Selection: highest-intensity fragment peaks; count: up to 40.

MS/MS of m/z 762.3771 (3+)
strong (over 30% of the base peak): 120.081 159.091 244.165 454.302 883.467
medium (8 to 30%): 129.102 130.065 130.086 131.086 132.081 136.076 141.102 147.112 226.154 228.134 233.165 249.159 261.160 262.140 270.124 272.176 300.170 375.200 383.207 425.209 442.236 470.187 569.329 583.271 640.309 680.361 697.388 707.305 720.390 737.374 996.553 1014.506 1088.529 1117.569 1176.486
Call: YLGPEM[Oxidation]PNEELLWQDPLPK
How sure: 99%
Molecular formula: C105H157N23O32S
Calculated mass: 2284.1086 Da
Mass error: +0.4 ppm
Matched intensity: 66%
Residues whose order the peaks leave open: Y1-M6, P7-E10, P16-L17
Peak labels: 129.10 [y1-H2O], 130.09 [y1-NH3], 136.08 [immonium Y], 147.11 [y1], 159.09 [immonium W], 226.15 [y2-H2O], 244.17 [y2], 249.16 [a2], 272.18 [internal-LW-CO], 300.17 [internal-LW], 442.24 [y7²⁺], 454.30 [y4], 470.19 [internal-PNEE], 569.33 [y5], 583.27 [internal-PNEEL], 680.36 [y6-NH3], 697.39 [y6], 707.31 [b6], 883.47 [y7], 996.55 [y8], 1176.49 [b10]

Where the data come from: The sample: material: biological traces on historical clothing; extract: SDS-PAGE single band, trypsin digest. The digestion used trypsin. The instrument in this experiment was Orbitrap Astral.